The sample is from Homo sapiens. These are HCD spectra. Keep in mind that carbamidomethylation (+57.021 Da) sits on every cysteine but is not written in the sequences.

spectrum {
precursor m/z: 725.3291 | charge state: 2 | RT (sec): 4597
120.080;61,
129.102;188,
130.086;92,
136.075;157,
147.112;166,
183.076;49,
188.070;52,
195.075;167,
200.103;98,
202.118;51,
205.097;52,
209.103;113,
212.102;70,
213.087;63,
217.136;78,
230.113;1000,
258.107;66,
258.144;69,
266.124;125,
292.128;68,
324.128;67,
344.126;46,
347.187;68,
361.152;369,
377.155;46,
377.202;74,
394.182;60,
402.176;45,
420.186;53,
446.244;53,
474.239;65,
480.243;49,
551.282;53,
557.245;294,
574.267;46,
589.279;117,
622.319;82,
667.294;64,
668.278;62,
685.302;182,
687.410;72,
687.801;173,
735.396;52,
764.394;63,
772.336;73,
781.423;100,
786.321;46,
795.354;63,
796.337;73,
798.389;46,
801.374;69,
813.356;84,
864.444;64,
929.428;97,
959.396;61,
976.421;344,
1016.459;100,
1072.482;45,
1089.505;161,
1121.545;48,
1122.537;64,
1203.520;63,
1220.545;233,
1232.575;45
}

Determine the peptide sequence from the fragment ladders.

Precursor neutral mass is 1448.644 Da (m/z 725.3291, charge state 2+).

Here is the y series, read from the C-terminus and starting from water plus a proton (19.018):
y1 205.097: +186.079 = W
y2 292.128: +87.031 = S
y3 420.186: +128.058 = Q
y4 557.245: +137.059 = H
y5 685.302: +128.057 = Q
y6 813.356: +128.054 = Q
y7 976.421: +163.065 = Y
y8 1089.505: +113.084 = L/I
y9 1220.545: +131.040 = M
Between the last y ion and the whole peptide (MH+): 229.11 = a gap that could be Q + T

The b ions, taken from the N-terminus, build up from a proton (1.007):
b2 230.113: +229.106 = a gap that could be Q + T
b3 361.152: +131.039 = M
b4 474.239: +113.087 = L/I

Result: {229.106}MLYQQHQSW, incomplete where a mass is shown. Mass does not tell L from I, so L stands for either.

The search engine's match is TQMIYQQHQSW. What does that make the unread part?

- TQ: calculated 229.106, observed 229.106
The whole peptide comes to 1448.651 Da, against 1448.644 measured.

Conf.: confident
Peak assignments:
mz,ion
136.075,Imm-Y
202.118,a2
205.097,y1
212.102,b2-H2O
213.087,b2-NH3
230.113,b2
266.124,internal-QH
292.128,y2
344.126,b3-NH3
361.152,b3
394.182,internal-QQH
402.176,y3-H2O
420.186,y3
446.244,a4
474.239,b4
557.245,y4
667.294,y5-H2O
668.278,y5-NH3
685.302,y5
795.354,y6-H2O
796.337,y6-NH3
813.356,y6
959.396,y7-NH3
976.421,y7
1072.482,y8-NH3
1089.505,y8
1203.520,y9-NH3
1220.545,y9